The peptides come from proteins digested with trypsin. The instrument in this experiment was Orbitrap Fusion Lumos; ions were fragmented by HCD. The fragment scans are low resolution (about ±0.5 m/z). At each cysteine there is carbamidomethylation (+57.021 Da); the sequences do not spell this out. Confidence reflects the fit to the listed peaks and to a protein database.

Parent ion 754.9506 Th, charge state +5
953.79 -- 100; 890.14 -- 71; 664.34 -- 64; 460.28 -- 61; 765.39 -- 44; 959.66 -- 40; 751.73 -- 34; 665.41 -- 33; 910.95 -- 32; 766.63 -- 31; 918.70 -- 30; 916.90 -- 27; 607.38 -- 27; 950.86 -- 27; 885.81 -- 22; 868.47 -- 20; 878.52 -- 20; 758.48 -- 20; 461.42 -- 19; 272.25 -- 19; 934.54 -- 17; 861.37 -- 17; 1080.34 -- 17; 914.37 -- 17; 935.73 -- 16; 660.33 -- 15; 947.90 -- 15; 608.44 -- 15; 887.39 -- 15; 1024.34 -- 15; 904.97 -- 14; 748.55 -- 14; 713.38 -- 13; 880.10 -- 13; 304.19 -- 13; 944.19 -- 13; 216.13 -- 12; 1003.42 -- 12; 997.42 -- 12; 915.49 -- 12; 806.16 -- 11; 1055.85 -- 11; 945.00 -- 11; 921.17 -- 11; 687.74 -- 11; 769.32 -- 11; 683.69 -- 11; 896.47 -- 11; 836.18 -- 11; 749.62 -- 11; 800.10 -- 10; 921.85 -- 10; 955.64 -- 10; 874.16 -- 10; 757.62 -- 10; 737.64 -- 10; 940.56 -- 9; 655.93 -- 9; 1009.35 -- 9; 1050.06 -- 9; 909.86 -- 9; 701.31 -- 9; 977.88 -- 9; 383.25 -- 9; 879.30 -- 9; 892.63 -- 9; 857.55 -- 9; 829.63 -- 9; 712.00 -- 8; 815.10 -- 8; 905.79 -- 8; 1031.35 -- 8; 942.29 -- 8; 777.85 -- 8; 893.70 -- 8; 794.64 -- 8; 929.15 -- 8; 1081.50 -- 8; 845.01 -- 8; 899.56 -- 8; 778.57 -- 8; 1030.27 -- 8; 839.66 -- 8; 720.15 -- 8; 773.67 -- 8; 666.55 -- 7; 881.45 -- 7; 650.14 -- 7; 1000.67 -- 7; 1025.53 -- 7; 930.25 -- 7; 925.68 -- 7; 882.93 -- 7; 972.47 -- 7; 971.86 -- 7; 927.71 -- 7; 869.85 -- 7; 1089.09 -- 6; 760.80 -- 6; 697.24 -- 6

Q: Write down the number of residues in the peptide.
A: Peptide length = 34 residues.

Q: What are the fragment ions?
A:
  216.13 b2
  272.25 y2
  460.28 y4
  461.42 y4 isotope
  607.38 y5
  664.34 y6
  665.41 y6 isotope
  713.38 b6-NH3
  751.73 precursor-H2O^5
  765.39 y7
  878.52 b15++ or y8-H2O
  896.47 y8
  914.37 b8-H2O or y17++
  944.19 b16++
  972.47 b17++

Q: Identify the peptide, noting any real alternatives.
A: TNDQDRDSQGFIHLQMGTNKFANQAGMTGFGMPR
How sure: secure, 99%
Also possible: none

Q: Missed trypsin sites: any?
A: Count: 2. Location: after R6 and K20.

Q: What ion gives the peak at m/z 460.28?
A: That's y4 at m/z 460.28, in other words the last 4 residues (GMPR), charge 1+.

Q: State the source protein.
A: Calponin-like protein OV9M (clik-1, Q23050), residues 230 to 263.